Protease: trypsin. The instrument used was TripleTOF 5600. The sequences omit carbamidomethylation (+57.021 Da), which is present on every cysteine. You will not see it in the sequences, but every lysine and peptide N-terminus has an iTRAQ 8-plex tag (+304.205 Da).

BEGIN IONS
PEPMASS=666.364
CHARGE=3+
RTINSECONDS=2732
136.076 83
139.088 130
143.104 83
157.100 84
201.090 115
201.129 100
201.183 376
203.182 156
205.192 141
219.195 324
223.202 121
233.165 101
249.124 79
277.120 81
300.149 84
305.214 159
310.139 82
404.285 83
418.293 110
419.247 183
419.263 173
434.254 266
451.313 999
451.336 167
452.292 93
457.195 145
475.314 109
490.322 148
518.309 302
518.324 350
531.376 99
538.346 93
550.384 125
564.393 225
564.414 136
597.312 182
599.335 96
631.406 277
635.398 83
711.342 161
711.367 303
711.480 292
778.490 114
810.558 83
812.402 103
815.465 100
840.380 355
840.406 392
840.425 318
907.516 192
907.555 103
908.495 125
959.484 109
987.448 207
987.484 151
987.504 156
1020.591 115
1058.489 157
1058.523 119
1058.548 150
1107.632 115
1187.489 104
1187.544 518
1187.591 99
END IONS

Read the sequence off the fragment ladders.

The precursor ion at m/z 666.364 carries charge 3+, so its neutral mass is 1996.070 Da.

y series, read from the C-terminus, beginning at water plus a proton (19.018):
y1 451.313: +432.295 = K(+304.21)
y2 564.393: +113.080 = L/I
y3 711.480: +147.087 = F
Gap from the last y ion to MH+: 1285.60 = a gap of unknown composition

b series, read from the N-terminus, beginning at a proton (1.007):
b1 434.254: +433.247 = E with the terminal +304.21
b2 597.312: +163.058 = Y
b3 711.367: +114.055 = N
b4 840.406: +129.039 = E
b5 987.484: +147.078 = F
b6 1058.523: +71.039 = A

Across the two ladders, b 1058.523 to the complement of y 711.480: 228.08 = a gap consistent with M + P, or N + N

What the steps support is EYNEFA<228.08>FLK; they leave the rest open. L stands for leucine or isoleucine, which have the same mass.

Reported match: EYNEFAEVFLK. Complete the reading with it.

228.08 = EV (calculated 228.111)
Total: 1996.077 Da calculated, 1996.070 Da from the precursor.

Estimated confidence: almost certain, 99%
Peak labels: 451.31 [y1]; 564.39 [y2]; 711.48 [y3]; 434.25 [b1]; 597.31 [b2]; 711.37 [b3]; 840.41 [b4]; 987.48 [b5]; 1058.52 [b6]; 1187.54 [b7]; 136.08 [Y immonium]; 305.21 [cleaved tag]